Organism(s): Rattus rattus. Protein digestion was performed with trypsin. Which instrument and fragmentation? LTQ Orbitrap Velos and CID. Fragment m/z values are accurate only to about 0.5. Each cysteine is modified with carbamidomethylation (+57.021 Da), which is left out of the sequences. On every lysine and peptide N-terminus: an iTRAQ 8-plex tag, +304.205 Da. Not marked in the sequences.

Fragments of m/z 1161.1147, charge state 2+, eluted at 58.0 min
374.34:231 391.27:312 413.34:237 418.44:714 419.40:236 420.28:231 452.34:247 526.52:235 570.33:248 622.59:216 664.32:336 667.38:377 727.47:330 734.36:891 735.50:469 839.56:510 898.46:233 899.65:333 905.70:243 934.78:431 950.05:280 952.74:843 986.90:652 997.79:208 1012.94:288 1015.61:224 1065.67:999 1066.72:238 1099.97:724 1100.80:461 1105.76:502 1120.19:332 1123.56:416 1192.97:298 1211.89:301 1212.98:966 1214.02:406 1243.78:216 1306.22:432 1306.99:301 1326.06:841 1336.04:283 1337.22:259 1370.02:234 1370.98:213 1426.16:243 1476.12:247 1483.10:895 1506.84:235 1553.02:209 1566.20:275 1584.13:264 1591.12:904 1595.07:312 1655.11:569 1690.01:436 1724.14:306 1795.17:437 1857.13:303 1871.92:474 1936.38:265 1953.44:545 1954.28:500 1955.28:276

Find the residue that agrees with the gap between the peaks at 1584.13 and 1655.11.
The observed gap, 70.98, agrees with the residue mass of alanine (A), 71.04.

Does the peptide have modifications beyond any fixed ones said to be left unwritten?
Yes. Present: oxidation on M14.

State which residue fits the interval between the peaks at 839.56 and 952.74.
They sit 113.18 apart, and that matches leucine or isoleucine (L/I) (residue mass 113.08).

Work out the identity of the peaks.
727.47 is y3 +EM[Oxidation]K, 1370.02 is y9, 1483.10 is y10 +L, 1584.13 is y11 +T, 1655.11 is y12 +A, 1857.13 is y14 +SD, 667.38 is b3 +CSD, 839.56 is b5 +AT, 952.74 is b6 +L, 1065.67 is b7 +L, 1595.07 is b12, 1724.14 is b13 +E, 1066.72 is b7 13C, 1370.98 is y9 13C

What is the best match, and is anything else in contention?
CSDATLLSSLLEEM[Oxidation]K (0.98)

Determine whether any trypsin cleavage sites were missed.
Zero.

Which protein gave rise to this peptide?
AP-3 complex subunit delta-1 (Ap3d1, F7F0K5, Rattus norvegicus), residues 1184 to 1198.

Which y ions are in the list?
y3, y9, y10, y11, y12 and y14.